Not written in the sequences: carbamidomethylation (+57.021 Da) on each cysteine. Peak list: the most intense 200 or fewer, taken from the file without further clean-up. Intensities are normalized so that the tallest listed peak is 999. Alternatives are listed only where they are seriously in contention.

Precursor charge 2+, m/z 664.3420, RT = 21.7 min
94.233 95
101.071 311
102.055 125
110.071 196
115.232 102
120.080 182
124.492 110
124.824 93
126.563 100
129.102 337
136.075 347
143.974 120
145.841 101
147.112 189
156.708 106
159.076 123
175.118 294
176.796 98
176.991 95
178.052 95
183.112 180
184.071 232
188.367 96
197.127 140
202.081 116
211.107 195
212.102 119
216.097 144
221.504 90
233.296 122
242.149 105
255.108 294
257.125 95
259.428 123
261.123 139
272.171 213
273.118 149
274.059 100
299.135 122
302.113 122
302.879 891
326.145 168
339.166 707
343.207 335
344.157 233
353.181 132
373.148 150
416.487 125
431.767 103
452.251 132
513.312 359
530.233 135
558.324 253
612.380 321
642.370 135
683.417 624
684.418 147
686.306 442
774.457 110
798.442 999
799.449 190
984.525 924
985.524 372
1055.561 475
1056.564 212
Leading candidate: GGSAAWDAVAVAPR 99%
Formula: C58H90N18O18
Theoretical neutral mass: 1326.6680 Da
Backbone bonds with an ion: 10 of 13
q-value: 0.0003
Taxon: Mus musculus
Stretches of unproven order: G1-S3, A10-V11
Matched peaks: 798.44: y8 | 984.53: y9 | 683.42: y7 | 1055.56: y10 | 985.52: y9 isotope | 513.31: y5 | 343.21: y3 | 612.38: y6 | 175.12: y1 | 255.11: b4-H2O | 344.16: b5 | 184.07: b3-H2O | 272.17: y2 | 1056.56: y10 isotope | 799.45: y8 isotope | 326.15: b5-H2O | 373.15: internal AWD | 273.12: b4 | 684.42: y7 isotope | 216.10: internal GSA | 530.23: b6 | 159.08: internal SA | 302.11: internal WD | 202.08: b3 | 242.15: internal AVA

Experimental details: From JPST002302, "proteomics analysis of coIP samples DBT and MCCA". In terms of species, the sample is from Mus musculus. Recorded for this sample: treatment: anti-DBT antibody pull-down. Proteins were digested with trypsin. MS instrument: Q Exactive | fragmentation: HCD.